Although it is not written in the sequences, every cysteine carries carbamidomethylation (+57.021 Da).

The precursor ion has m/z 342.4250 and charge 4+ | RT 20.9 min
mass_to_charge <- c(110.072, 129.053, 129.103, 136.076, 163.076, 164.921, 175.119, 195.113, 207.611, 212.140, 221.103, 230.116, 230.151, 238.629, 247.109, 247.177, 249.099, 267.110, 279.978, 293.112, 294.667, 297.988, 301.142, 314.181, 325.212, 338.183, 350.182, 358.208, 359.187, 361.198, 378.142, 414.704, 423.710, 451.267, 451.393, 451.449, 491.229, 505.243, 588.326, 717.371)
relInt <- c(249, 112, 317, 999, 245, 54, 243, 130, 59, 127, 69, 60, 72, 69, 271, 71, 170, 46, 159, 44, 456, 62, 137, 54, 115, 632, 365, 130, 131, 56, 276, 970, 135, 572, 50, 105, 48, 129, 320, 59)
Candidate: KTQYEEHIYR (prob. 99%)
Molecular formula: C61H91N17O19
Calculated mass: 1365.6677 Da
Precursor mass error: +2.3 ppm
Matched intensity: 71%
Bond coverage: 8 of 9
Precursor neutral mass: 1365.671 Da
Matched peaks:
y(1)	175.12
y(2)	338.18
y(3)	451.27
y(4)	588.33
y(4)++	294.67
y(5)	717.37
y(5)++	359.19
y(6)++	423.71
y(7)++	505.24
b(2)	230.15
b(3)	358.21
y(5)-H2O++	350.18
y(6)-H2O++	414.70
b(2)-H2O	212.14
internal TQ	230.12
internal EH-H2O	249.10
internal EH	267.11
internal YE	293.11
Imm-H	110.07
Imm-Y	136.08

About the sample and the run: The sample analysed here came from Homo sapiens. The protease here was trypsin. Spectra were acquired by HCD fragmentation.